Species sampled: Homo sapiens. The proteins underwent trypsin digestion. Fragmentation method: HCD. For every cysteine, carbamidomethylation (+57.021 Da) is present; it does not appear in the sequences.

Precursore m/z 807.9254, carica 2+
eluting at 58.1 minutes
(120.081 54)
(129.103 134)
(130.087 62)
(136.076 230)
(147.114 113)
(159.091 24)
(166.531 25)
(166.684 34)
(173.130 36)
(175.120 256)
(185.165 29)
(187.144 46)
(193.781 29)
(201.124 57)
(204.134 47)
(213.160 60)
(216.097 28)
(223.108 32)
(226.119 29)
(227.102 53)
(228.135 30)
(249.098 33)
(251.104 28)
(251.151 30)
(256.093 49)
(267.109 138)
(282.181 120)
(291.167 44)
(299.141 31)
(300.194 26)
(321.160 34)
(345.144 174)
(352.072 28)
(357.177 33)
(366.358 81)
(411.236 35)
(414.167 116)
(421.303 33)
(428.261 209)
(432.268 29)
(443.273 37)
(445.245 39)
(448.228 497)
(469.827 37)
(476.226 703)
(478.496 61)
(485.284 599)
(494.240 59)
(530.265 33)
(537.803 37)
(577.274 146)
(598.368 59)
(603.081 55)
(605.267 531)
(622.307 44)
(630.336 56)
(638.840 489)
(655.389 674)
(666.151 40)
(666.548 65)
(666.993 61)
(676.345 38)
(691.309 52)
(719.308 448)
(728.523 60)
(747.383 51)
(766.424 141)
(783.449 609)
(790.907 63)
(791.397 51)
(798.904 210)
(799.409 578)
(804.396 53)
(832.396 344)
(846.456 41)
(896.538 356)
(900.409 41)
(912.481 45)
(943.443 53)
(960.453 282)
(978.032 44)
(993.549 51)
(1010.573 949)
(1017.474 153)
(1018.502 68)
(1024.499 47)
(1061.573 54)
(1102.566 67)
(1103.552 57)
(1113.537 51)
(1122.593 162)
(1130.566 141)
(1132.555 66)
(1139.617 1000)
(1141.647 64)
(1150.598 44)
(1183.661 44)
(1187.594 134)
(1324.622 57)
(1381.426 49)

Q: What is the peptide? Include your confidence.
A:
* [Gln->pyro-Glu]-QNLHENLQGLGPGVR (very high, 99%)

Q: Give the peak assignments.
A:
175.120 → y1
228.135 → int. NL
249.098 → int. HE-H2O
251.151 → int. LH
267.109 → int. HE
321.160 → b3-H2O
357.177 → int. ENL
411.236 → y4-NH3
428.261 → y4
448.228 → a4
476.226 → b4
485.284 → y5
494.240 → int. NLHE
577.274 → a5
598.368 → y6
605.267 → b5
630.336 → y12-NH3++
638.840 → y12++
655.389 → y7
719.308 → b6
766.424 → y8-NH3
783.449 → y8
799.409 → precursor-NH3++
804.396 → a7
832.396 → b7
896.538 → y9
960.453 → b8
993.549 → y10-NH3
1010.573 → y10
1017.474 → b9
1102.566 → a10
1113.537 → b10-NH3
1122.593 → y11-NH3
1130.566 → b10
1139.617 → y11
1187.594 → b11
1324.622 → b13-NH3